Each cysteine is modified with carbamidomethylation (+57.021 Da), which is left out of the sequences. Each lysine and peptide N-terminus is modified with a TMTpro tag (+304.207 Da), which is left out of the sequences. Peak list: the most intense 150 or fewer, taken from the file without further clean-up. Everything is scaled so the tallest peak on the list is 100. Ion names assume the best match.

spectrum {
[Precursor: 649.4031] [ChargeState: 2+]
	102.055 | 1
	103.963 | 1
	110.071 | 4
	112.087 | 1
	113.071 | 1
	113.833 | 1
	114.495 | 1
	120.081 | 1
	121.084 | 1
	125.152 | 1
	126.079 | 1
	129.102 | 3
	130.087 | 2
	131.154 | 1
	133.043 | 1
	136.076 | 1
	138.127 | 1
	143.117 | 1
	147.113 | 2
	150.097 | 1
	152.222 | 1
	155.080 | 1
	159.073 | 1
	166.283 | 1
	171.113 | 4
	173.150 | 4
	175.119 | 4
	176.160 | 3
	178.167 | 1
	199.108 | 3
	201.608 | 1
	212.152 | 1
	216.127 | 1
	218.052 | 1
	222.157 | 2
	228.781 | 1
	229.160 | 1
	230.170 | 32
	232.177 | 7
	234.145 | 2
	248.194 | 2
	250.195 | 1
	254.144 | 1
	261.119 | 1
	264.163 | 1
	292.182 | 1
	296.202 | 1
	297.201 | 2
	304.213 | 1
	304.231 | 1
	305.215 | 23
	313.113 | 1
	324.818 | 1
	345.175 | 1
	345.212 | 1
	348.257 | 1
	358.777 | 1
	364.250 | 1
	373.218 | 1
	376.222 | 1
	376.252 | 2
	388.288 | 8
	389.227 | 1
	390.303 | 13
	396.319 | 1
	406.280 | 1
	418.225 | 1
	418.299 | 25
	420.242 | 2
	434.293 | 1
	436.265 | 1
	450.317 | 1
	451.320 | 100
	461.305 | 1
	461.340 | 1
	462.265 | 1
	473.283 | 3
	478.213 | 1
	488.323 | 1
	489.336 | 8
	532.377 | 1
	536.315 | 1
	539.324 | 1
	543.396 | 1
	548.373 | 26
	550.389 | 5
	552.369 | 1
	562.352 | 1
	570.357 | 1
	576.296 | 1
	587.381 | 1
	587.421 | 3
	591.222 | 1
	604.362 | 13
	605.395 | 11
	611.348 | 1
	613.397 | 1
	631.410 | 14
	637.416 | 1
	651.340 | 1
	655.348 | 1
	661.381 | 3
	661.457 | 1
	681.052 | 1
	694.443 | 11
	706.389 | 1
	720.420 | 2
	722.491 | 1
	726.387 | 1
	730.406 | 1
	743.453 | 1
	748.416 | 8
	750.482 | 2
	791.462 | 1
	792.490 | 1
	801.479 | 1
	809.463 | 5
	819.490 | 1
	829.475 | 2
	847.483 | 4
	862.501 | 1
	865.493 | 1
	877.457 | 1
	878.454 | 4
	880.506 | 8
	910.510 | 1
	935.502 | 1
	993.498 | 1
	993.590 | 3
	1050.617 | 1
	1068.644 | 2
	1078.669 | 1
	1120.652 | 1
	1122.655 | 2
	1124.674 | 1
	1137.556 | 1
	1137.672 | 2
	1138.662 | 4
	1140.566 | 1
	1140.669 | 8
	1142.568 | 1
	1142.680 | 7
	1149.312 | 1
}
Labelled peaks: {"305.22": "cleaved tag", "390.30": "a1", "418.30": "b1", "434.29": "y1-NH3", "451.32": "y1", "461.34": "a2", "489.34": "b2", "532.38": "y2-H2O", "550.39": "y2", "604.36": "b3", "637.42": "y3", "661.38": "b4", "694.44": "y4", "720.42": "a5", "730.41": "b5-H2O", "748.42": "b5", "791.46": "y5-H2O", "809.46": "y5", "819.49": "a6", "829.48": "b6-H2O", "847.48": "b6", "862.50": "y6-H2O", "880.51": "y6"}
Plausible peptides:
- IADGSVK: secure
Monoisotopic mass: 1296.7898 Da
Precursor mass error: +1.4 ppm
Matched intensity: 51%
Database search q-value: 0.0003
Measured neutral mass: 1296.792 Da

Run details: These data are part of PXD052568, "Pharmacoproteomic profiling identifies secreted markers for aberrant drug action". The sample was obtained from Homo sapiens. Experimental condition: strain: HepaRG. The peptides result from digestion with trypsin.